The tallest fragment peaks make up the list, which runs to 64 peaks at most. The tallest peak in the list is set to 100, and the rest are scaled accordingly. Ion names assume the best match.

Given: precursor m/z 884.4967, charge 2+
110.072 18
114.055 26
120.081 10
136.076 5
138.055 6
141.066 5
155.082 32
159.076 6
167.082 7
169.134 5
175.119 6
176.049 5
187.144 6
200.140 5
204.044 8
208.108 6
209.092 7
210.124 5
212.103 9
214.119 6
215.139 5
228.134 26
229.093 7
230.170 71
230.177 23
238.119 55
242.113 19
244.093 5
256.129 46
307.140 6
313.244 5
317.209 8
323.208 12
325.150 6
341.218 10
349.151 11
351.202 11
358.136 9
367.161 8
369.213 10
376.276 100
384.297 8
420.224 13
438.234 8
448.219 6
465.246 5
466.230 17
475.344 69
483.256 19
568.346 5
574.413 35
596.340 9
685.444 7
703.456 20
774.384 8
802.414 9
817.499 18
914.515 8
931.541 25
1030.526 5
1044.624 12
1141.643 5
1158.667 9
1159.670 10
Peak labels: 376.28 -> y1 +K(+229.16), 475.34 -> y2 +V, 574.41 -> y3 +V, 703.46 -> y4 +E, 817.50 -> y5 +N, 931.54 -> y6 +N, 1044.62 -> y7 +L, 1158.67 -> y8 +N, 114.06 -> b1 +(+42.01)-A, 242.11 -> b2 +Q, 685.44 -> y4-H2O, 914.52 -> y6-NH3, 1141.64 -> y8-NH3, 214.12 -> a2, 238.12 -> internal PGT-H2O, 256.13 -> internal PGT, 341.22 -> internal LNL, 358.14 -> internal NNE, 369.21 -> internal PGTL, 483.26 -> internal PGTLN, 596.34 -> internal PGTLNL, 230.17 -> cleaved tag, 1159.67 -> y8 13C
ID: (+42.01)-AQPGTLNLNNEVVK(+229.16)
P(correct): 99%
Molecular formula: C74[13C]4H131N20[15N]O25; Monoisotopic mass: 1766.9730 Da; Precursor mass error: +3.3 ppm; Matched intensity: 62%; Cleavages seen: 10 of 13; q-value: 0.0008; Source protein: Serum response factor-binding protein 1 (SRFBP1, Q8NEF9); Protein's organism: Homo sapiens; Order not shown by the fragments: P3-L6

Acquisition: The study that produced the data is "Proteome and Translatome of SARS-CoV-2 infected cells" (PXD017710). The sample derives from Homo sapiens. Conditions of this sample: run type: fraction series; material: cells; fraction: 3. Cleaved with trypsin. Instrument: Q Exactive HF; fragmentation: HCD.